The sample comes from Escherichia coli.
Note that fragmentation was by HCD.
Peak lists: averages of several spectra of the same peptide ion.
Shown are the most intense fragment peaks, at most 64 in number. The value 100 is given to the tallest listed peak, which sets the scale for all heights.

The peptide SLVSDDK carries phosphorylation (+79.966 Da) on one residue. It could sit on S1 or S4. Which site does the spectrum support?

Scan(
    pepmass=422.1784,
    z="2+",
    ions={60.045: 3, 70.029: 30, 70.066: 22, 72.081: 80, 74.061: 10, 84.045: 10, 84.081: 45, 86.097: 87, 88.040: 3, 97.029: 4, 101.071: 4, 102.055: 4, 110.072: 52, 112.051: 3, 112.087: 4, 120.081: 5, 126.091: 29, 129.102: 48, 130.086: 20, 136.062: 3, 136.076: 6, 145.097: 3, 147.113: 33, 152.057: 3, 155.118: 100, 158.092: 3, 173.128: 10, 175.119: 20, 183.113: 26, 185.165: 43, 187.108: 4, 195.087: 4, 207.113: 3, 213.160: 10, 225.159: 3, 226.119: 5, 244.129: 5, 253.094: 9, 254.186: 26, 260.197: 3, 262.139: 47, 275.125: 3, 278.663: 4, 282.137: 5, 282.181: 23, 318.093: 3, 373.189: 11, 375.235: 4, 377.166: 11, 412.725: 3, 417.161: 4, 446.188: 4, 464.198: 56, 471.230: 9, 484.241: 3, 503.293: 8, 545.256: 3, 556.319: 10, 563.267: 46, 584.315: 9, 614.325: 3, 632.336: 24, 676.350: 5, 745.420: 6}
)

When tested against y5^2+ at 282.137, y4 at 464.198 and y5 at 563.267, the placement at S1 holds and the placement at S4 does not. Localized to S1: S[Phospho]LVSDDK.

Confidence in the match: 99%
Marked peaks: 60.045 is Imm-S | 72.081 is Imm-V | 84.081 is Imm-K-NH3 | 86.097 is Imm-L/I | 88.040 is Imm-D | 129.102 is y1-H2O | 130.086 is y1-NH3 | 147.113 is y1 | 183.113 is b2-H3PO4 | 185.165 is int LV-CO | 187.108 is int VS | 213.160 is int LV | 244.129 is y2-H2O | 253.094 is a2 | 262.139 is y2 | 282.137 is y5^2+ | 282.181 is b3-H3PO4 | 318.093 is int SDD | 373.189 is precursor-H3PO4^2+ | 377.166 is y3 | 417.161 is int VSDD | 446.188 is y4-H2O | 464.198 is y4 | 484.241 is b5-H3PO4 | 545.256 is y5-H2O | 563.267 is y5 | 676.350 is y6